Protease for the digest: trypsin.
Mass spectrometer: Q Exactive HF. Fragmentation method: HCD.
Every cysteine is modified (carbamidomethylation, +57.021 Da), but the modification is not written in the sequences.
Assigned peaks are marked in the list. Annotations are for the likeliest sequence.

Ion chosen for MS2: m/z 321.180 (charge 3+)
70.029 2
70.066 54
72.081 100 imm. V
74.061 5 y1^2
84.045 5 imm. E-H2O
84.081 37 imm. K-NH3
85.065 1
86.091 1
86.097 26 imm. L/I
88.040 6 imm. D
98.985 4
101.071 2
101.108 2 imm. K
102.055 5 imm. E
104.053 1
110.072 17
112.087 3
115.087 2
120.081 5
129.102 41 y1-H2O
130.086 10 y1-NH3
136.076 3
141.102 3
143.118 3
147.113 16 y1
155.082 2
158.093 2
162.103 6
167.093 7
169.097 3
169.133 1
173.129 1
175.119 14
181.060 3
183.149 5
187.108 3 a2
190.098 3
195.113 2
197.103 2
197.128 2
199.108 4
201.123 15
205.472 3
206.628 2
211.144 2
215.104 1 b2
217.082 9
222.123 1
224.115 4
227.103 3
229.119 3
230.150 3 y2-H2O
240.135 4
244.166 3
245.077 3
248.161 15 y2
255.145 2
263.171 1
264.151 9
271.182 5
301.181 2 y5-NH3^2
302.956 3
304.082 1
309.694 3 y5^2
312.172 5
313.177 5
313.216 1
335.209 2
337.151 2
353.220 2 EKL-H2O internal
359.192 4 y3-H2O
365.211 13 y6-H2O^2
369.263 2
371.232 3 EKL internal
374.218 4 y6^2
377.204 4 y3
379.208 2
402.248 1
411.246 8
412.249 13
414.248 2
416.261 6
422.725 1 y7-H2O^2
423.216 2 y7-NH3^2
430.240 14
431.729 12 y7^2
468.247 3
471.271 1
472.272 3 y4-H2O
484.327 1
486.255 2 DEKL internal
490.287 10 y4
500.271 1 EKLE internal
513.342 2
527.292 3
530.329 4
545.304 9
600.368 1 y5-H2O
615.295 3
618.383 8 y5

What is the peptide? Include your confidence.
VDEKLETK (99%)

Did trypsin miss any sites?
Missed cleavages: 1; C-terminal to K4.